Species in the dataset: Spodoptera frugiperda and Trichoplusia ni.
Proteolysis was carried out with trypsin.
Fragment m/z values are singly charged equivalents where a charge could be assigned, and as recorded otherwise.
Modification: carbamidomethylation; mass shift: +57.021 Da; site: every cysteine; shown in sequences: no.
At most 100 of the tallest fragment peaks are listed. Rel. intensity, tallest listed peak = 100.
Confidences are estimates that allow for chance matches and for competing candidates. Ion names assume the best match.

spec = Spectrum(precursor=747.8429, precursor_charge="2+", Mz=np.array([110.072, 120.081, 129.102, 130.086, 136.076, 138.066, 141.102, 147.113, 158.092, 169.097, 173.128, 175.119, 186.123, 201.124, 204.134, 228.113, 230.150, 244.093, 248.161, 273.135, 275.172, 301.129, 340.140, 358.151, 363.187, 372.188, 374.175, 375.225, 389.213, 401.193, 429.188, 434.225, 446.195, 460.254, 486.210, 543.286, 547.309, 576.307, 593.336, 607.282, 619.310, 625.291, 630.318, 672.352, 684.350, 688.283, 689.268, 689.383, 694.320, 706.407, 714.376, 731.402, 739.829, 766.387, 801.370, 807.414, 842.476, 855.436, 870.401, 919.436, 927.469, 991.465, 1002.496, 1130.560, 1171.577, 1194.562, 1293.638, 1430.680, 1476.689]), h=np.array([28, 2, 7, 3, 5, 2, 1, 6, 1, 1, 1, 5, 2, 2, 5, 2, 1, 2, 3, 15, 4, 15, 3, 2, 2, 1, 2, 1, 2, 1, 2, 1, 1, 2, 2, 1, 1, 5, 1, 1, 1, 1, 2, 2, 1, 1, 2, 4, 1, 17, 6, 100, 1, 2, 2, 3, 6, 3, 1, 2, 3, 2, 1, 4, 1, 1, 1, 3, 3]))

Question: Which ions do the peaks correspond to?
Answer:
imm H	110.072
b2	301.129
a2	273.135
y1-H2O	129.102
y1	147.113
y2	204.134
imm Y	136.076
y12-CH4SO	1130.560
y3	275.172
y1-NH3	130.086
b3-H2O	340.140
b5	486.210
y4	389.213
y7-CH4SO	630.318
y5	460.254
y2-H2O	186.123
b3	358.151
b7	801.370
b4	429.188
y9-H2O	991.465
y10-CH4SO	1002.496
y7	694.320
b7++	401.193
y6-CH4SO	543.286
y12	1194.562
y4-NH3	372.188
y6	607.282
b6	688.283

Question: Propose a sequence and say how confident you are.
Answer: HYGAGW[+15.9949]LSM[+15.9949]ANAGK - fairly confident, 90%

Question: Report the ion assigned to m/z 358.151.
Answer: m/z 358.151 represents b3, namely the first 3 residues (HYG), charge 1+.

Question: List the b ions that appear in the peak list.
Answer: b2, b3, b4, b5, b6 and b7.

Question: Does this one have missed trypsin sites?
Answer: No missed cleavages.